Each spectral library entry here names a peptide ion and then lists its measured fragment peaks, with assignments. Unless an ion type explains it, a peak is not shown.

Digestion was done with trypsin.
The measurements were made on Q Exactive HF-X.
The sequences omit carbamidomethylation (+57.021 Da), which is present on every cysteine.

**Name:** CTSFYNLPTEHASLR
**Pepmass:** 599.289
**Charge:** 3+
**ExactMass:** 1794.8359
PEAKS
102.055, 0.12 imm E
110.072, 0.40 imm H
120.081, 0.36 imm F
133.043, 0.19 a1
136.076, 0.55 imm Y
175.119, 0.19 y1
234.091, 0.25 a2
262.085, 0.14 b2
331.107, 0.13 b3-H2O
446.272, 0.10 y4
455.741, 0.32 y8++
512.286, 0.09 y9++
583.332, 0.18 y5
813.422, 0.17 y7
910.474, 1.00 y8
1137.602, 0.11 y10
//
Assignment confidence: 0.99

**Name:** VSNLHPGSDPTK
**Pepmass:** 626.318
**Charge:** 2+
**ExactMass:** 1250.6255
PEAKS
110.072, 0.48 imm H
129.103, 0.51 y1-H2O
130.086, 0.19 y1-NH3
147.113, 0.41 y1
159.113, 0.08 a2
187.108, 0.06 b2
199.108, 0.10 PT internal
230.150, 0.07 y2-H2O
235.119, 0.05 HP internal
248.161, 0.15 y2
283.140, 0.07 b3-H2O
301.151, 0.16 b3
327.202, 0.06 y3-H2O
345.214, 0.86 y3
357.141, 0.17 PGSD internal
386.240, 0.11 a4
414.235, 0.09 b4
452.225, 0.08 SNLH internal
523.300, 0.38 a5
533.272, 0.05 y10++
551.294, 0.38 b5
555.239, 0.05 PGSDPT internal
576.786, 0.10 y11++
604.293, 0.09 y6
683.335, 0.08 y7-H2O
701.349, 1.00 y7
820.398, 0.06 y8-H2O
907.429, 0.35 b9
1105.524, 0.06 b11
//
Assignment confidence: 0.99

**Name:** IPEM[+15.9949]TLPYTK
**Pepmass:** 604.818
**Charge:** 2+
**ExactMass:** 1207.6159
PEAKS
102.055, 0.16 imm E
104.053, 0.23 imm M
129.102, 0.89 y1-H2O
130.086, 0.37 y1-NH3
136.076, 1.00 imm Y
147.113, 0.51 y1
183.149, 0.14 a2
199.108, 0.25 PE-CO internal
211.144, 0.13 b2
227.103, 0.35 PE internal
230.150, 0.10 y2-H2O
248.161, 0.31 y2
362.172, 0.10 M[+15.9949]TL internal
374.138, 0.18 PEM[+15.9949] internal
475.187, 0.06 PEM[+15.9949]T internal
490.268, 0.06 y4-H2O
508.277, 0.75 y4
516.276, 0.39 y9-CH4SO++
539.269, 0.14 y9-H2O++
548.274, 0.98 y9++
560.276, 0.09 a5
570.259, 0.14 b5-H2O
588.270, 0.21 b5
621.365, 0.10 y5
701.356, 0.11 b6
722.410, 0.18 y6
805.449, 0.21 y7-CH4SO
869.445, 0.25 y7
934.489, 0.23 y8-CH4SO
980.483, 0.06 y8-H2O
998.489, 0.24 y8
1031.542, 0.09 y9-CH4SO
1095.541, 0.12 y9
//
Assignment confidence: 0.99

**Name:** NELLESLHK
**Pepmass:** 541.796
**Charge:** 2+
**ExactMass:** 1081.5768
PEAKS
102.055, 0.24 imm E
110.072, 0.59 imm H
129.102, 0.32 y1-H2O
130.086, 0.19 y1-NH3
147.113, 0.23 y1
201.123, 0.07 SL internal
215.139, 0.07 EL-CO internal
216.098, 0.67 a2
226.082, 0.33 b2-H2O
243.134, 0.08 EL internal
244.093, 1.00 b2
251.150, 0.12 LH internal
266.161, 0.22 y2-H2O
284.172, 0.50 y2
338.182, 0.06 SLH internal
340.151, 0.10 b3-NH3
357.177, 0.47 b3
397.257, 0.07 y3
467.223, 0.09 ESLH internal
475.768, 0.07 y8-H2O++
484.288, 0.30 y4
595.320, 0.17 y5-H2O
613.330, 0.49 y5
708.402, 0.08 y6-H2O
726.415, 0.85 y6
821.490, 0.08 y7-H2O
839.498, 0.75 y7
//
Assignment confidence: 0.99

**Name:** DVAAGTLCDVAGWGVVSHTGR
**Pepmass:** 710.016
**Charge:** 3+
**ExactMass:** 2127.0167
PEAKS
110.071, 0.70 imm H
159.091, 0.19 imm W
175.119, 0.26 y1
187.107, 1.00 a2
215.102, 0.71 b2
228.134, 0.11 VAG internal
258.144, 0.17 a3
286.139, 0.46 b3
333.187, 0.10 y3
343.160, 0.10 DVAG internal
470.246, 0.11 y4
557.278, 0.29 y5
656.347, 0.27 y6
750.854, 0.14 y14++
812.437, 0.47 y8
886.434, 0.12 y17++
998.515, 0.22 y9
1055.538, 0.51 y10
1126.575, 0.46 y11
1225.638, 0.11 y12
1340.661, 0.10 y13
1500.698, 0.12 y14
//
Assignment confidence: 0.99

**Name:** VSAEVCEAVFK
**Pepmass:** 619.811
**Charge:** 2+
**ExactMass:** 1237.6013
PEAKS
102.055, 0.26 imm E
120.081, 0.83 imm F
129.102, 1.00 y1-H2O
130.086, 0.37 y1-NH3
147.112, 0.47 y1
159.112, 0.47 a2
169.097, 0.33 b2-H2O
187.107, 0.35 b2
240.134, 0.35 b3-H2O
258.144, 0.27 b3
276.169, 0.10 y2-H2O
288.118, 0.20 SAE internal
294.180, 0.34 y2
361.117, 0.26 CEA internal
387.187, 0.14 b4
393.248, 0.16 y3
460.185, 0.27 AEVC internal
464.286, 0.20 y4
593.327, 0.15 y5
753.358, 0.56 y6
852.426, 0.54 y7
981.469, 0.24 y8
1052.506, 0.37 y9
1139.538, 0.34 y10
//
Assignment confidence: 0.99